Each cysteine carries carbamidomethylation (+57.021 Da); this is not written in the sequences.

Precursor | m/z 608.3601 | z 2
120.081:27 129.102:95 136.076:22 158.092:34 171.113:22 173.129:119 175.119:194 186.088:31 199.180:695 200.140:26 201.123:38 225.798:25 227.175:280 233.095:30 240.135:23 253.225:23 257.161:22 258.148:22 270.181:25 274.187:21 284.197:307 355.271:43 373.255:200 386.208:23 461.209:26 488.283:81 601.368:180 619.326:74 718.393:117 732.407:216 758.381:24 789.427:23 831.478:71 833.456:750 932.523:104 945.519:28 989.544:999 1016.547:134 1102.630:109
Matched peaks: 175.119 is y1 +R, 274.187 is y2 +V, 373.255 is y3 +V, 488.283 is y4 +D, 601.368 is y5 +L, 732.407 is y6 +M, 833.456 is y7 +T, 932.523 is y8 +V, 989.544 is y9 +G, 1102.630 is y10 +L, 227.175 is b2 +LL, 284.197 is b3 +G, 158.092 is y1-NH3, 257.161 is y2-NH3, 199.180 is a2, 171.113 is int(LG), 173.129 is int(VT-CO), 201.123 is int(VT), 233.095 is int(TM), 270.181 is int(LGV), 461.209 is int(TMLD)
Interpretation: LLGVTMLDVVR
How sure: very strong
Not ruled out: -
Modifications: none | Monoisotopic mass: 1214.7057 Da | Precursor error: -0.0 ppm | Intensity explained: 84% | From protein: Malate dehydrogenase (LOC101249428, A0A3Q7EZ95) | Position in protein: 182-192 | Observed mass: 1214.706 Da

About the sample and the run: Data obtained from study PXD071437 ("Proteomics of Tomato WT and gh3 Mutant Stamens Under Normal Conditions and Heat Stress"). organism=Solanum lycopersicum. Experimental condition: strain: Micro-Tom; material: stamens from 10 mm floral buds. Cleavage enzyme: trypsin. Instrument | Q Exactive.